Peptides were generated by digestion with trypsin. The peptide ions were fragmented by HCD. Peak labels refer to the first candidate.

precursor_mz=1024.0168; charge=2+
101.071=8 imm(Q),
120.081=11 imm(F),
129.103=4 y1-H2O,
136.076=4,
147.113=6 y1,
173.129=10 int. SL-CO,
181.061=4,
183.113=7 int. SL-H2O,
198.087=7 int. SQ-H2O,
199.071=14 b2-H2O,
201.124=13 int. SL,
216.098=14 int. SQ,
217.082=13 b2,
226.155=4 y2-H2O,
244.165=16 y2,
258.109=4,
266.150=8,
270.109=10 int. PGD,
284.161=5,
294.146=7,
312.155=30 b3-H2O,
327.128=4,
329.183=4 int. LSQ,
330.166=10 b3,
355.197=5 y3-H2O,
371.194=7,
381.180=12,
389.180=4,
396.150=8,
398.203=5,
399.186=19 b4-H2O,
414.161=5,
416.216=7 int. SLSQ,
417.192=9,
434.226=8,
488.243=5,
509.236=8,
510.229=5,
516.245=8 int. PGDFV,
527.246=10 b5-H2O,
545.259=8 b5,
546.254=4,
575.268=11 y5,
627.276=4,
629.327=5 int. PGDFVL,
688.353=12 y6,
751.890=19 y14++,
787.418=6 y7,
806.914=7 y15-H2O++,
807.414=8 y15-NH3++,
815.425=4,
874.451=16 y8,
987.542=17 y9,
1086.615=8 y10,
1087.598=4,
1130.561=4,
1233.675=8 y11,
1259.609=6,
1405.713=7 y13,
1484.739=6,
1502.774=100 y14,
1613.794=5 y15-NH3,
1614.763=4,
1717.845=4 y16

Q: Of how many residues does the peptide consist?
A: 19 residues in total.

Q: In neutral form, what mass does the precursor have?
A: Mass (neutral) 2046.019 Da, computed as (m/z − 1.00728) × 2.

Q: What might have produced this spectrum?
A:
#1 ESLSQPGDFVLSVLSDQ[Deamidated]PK (high)

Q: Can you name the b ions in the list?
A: b2, b3 and b5.